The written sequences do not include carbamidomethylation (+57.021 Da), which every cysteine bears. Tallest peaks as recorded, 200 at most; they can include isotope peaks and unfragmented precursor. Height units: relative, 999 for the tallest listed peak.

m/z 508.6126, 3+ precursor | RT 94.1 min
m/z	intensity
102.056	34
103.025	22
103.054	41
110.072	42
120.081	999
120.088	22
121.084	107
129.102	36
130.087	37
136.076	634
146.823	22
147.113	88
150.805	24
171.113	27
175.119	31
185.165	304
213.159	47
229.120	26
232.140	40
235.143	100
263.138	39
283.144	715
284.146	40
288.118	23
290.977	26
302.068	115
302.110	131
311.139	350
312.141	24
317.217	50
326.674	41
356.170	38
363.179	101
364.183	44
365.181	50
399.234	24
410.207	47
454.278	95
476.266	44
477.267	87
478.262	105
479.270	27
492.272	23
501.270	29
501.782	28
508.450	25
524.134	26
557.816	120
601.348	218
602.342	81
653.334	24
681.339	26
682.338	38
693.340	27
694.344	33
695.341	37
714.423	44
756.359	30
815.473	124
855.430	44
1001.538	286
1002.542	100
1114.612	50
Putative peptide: FYVLGETIFHAVK
Probability correct: 99%
Modified residues: none
Theoretical neutral mass: 1522.8184 Da
Backbone bonds with an ion: 9 of 12
Measured neutral mass: 1522.816 Da
Residues whose order the peaks leave open: F1-Y2, G5-E6, A11-V12
Fragment matches: 147.113 y1, 317.217 y3, 454.278 y4, 601.348 y5, 714.423 y6, 815.473 y7, 1001.538 y9, 501.270 y9++, 1114.612 y10, 557.816 y10++, 311.139 b2, 410.207 b3, 129.102 y1-H2O, 130.087 y1-NH3, 399.234 y7-H2O++, 492.272 y9-H2O++, 283.144 a2, 171.113 int. LG, 185.165 int. VL-CO, 213.159 int. VL, 235.143 int. YV-CO, 263.138 int. YV, 288.118 int. GET, 356.170 int. FHA, 102.056 immonium E, 110.072 immonium H, 120.081 immonium F, 136.076 immonium Y, 121.084 immonium F 13C, 284.146 a2 13C, 312.141 b2 13C, 1002.542 y9 13C

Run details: Sample from Arabidopsis thaliana. Recorded for this sample: strain: Columbia-0; genotype: wild type. Enzyme: trypsin. Tandem mass spectra were obtained on Q Exactive HF by means of HCD fragmentation.